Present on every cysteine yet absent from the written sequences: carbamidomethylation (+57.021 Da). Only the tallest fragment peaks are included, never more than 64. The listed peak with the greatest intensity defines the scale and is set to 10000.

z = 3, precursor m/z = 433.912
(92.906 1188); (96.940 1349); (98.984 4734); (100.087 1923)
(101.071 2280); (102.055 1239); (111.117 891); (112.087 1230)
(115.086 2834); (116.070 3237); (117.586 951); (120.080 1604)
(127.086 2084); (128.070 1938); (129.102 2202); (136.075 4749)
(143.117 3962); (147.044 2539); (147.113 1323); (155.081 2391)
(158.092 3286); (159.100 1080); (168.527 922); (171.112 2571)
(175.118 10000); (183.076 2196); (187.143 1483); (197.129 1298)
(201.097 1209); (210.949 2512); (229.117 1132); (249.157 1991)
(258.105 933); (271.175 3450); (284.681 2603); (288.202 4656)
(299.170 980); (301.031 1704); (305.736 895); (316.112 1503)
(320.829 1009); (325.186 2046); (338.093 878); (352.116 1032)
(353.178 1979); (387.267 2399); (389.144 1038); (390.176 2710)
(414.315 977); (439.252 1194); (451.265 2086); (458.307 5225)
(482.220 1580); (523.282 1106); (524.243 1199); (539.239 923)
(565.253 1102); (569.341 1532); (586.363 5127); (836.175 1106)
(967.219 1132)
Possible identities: {"EAGLETIQAVIR": "secure"}
Mods: none; Elemental formula: C56H98N16O19; Protein match: Chromosomal partitioning protein ParB (parB, A0A0K2G720); Position in protein: 92-103; Neutral mass: 1298.714 Da; Residues whose order the peaks leave open: E1-G3, L4-I7
Matched peaks: 175.12 = y1, 458.31 = y4, 586.36 = y5, 288.20 = y2, 271.18 = y2-NH3, 158.09 = y1-NH3, 387.27 = y3, 101.07 = immonium Q, 183.08 = b2-H2O, 353.18 = b4-H2O, 482.22 = b5-H2O, 569.34 = y5-NH3, 102.06 = a1, 112.09 = immonium R-NH3, 299.17 = internal QAV, 258.11 = b3

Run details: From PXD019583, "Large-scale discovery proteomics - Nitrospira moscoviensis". Sample from Nitrospira moscoviensis. Experimental condition: run type: fraction series; strain: M-1; genome: NZ_CP011801.1; material: cells; medium: NOB mineral salts medium with nitrite; setting: membrane bioreactor, steady state; extract: soluble protein fraction, high pH reversed-phase fractionated; fraction: high pH fraction 4. The digest was prepared with trypsin. Instrument | Q Exactive.